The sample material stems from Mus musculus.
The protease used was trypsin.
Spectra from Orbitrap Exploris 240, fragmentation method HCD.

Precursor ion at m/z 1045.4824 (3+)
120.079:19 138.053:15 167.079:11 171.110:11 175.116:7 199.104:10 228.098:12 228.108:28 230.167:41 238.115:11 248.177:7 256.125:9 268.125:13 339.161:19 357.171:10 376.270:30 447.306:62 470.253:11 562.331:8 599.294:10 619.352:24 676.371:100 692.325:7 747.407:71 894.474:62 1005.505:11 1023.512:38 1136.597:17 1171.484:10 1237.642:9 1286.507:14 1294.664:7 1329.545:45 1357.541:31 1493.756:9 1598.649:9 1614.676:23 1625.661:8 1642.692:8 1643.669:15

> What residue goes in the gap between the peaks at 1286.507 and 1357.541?
With a residue mass of 71.037, alanine (A) matches the gap of 71.034.

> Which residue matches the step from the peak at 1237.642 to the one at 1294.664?
Subtraction gives 57.022, which matches the residue mass of glycine (G) (57.021).

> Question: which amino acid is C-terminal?
Lysine, K.

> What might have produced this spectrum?
SNSFSDEREFSAPSTPTGTLEFAGGDAK[+229.1629] (very high)

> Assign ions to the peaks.
376.270 [y1 +K[+229.1629]] | 447.306 [y2 +A] | 562.331 [y3 +D] | 619.352 [y4 +G] | 676.371 [y5 +G] | 747.407 [y6 +A] | 894.474 [y7 +F] | 1023.512 [y8 +E] | 1136.597 [y9 +L] | 1237.642 [y10 +T] | 1294.664 [y11 +G] | 1286.507 [b11] | 1357.541 [b12 +A] | 1005.505 [y8-H2O] | 1329.545 [a12] | 171.110 [internal-TP-CO] | 199.104 [internal-TP] | 238.115 [internal-SAP-H2O] | 256.125 [internal-SAP] | 357.171 [internal-APST] | 470.253 [internal-PTGTL] | 599.294 [internal-PTGTLE] | 120.079 [immonium F] | 230.167 [tag ion]

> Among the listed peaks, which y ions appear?
y1, y2, y3, y4, y5, y6, y7, y8, y9, y10 and y11.

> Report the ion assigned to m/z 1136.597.
Peak m/z 1136.597 -> y9: the last 9 residues (LEFAGGDAK), charge 1+.